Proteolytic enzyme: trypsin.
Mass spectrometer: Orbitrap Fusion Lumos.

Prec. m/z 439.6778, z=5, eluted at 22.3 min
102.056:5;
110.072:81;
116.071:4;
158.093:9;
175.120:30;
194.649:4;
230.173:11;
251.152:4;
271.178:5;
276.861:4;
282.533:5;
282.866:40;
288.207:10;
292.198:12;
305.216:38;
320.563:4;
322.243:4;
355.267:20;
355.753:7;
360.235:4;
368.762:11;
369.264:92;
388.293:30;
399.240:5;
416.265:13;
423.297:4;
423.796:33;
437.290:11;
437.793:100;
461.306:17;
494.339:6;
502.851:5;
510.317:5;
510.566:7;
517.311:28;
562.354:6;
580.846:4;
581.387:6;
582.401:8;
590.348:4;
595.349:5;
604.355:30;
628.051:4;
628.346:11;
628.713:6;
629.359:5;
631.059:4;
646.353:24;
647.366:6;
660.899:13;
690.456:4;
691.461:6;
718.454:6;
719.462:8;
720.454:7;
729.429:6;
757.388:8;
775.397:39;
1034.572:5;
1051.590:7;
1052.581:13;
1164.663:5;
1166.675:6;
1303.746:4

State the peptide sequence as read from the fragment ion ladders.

A neutral mass of 2193.353 Da follows from the precursor at m/z 439.6778 with charge 5+.

y ladder (C-terminus first), start = water + proton (19.018):
y1 175.120: +156.102 = R
y2 288.207: +113.087 = L/I
y3 416.265: +128.058 = Q
y4 517.311: +101.046 = T
y5 646.353: +129.042 = E
y6 775.397: +129.044 = E
Difference between MH+ and the last y ion: 1418.96 = an open gap

Putting the steps together: <1418.96>EETQLR. This is not a full sequence. L stands for leucine or isoleucine, which have the same mass.

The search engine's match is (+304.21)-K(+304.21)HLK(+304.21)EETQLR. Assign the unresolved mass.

1418.96: (+304.21)-K(+304.21)HLK(+304.21), 1418.954 by calculation
Whole peptide: calculated 2193.342 Da, measured 2193.353.

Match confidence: almost certain, 99%
Peak annotations:
imm. E: 102.056
imm. H: 110.072
y1-17: 158.093
y1: 175.120
internal HL: 251.152
y2-17: 271.178
y2: 288.207
b2^3+: 292.198
whole tag: 305.216
b1^2+: 369.264
y3-17: 399.240
y3: 416.265
b2^2+: 437.793
b3^2+: 494.339
y4: 517.311
internal K(+304.21)E: 562.354
y7-18^2+: 595.349
y7^2+: 604.355
y5-18: 628.346
y5: 646.353
y8^2+: 660.899
y9^2+: 729.429
y6-18: 757.388
y6: 775.397
y8-17: 1303.746